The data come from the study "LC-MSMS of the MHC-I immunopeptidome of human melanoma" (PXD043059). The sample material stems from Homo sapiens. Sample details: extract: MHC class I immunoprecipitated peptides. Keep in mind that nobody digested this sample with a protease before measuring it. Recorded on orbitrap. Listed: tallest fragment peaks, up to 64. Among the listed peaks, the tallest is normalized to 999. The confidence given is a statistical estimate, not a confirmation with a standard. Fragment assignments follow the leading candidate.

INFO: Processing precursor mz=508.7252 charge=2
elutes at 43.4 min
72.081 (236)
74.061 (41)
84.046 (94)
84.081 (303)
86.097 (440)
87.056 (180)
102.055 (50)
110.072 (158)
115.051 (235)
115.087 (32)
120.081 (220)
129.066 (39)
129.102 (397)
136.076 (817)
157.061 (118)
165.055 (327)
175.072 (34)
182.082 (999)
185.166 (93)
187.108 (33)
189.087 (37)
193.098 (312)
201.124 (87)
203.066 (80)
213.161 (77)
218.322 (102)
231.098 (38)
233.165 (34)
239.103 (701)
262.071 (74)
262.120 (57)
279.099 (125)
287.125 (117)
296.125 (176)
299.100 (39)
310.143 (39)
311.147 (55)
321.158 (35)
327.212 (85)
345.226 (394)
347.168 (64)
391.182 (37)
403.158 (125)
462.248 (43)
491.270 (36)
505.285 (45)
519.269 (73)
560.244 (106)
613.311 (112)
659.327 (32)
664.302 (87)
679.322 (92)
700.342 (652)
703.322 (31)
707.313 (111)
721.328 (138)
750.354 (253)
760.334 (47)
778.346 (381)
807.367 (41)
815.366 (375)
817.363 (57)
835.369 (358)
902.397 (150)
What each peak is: 87.056 is a2, 115.051 is b2, 120.081 is Imm-F, 129.066 is internal AG, 136.076 is Imm-Y, 175.072 is internal SD-CO, 182.082 is y1, 203.066 is internal SD, 239.103 is y2, 299.100 is b4-H2O, 310.143 is y3, 462.248 is internal SRFA, 560.244 is b6, 613.311 is y5, 679.322 is a7, 700.342 is y6, 707.313 is b7, 750.354 is a8, 760.334 is b8-H2O, 778.346 is b8, 815.366 is y7, 817.363 is b9-H2O, 835.369 is b9, 902.397 is y8
Ranked matches:
1. GGSDSRFAGY - almost certain
Mods: none; Molecular formula: C43H61N13O16; Calculated mass: 1015.4359 Da; Error: -0.1 ppm; Explained intensity: 56%; Backbone bonds with an ion: 8 of 9; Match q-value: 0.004; Taxon: Homo sapiens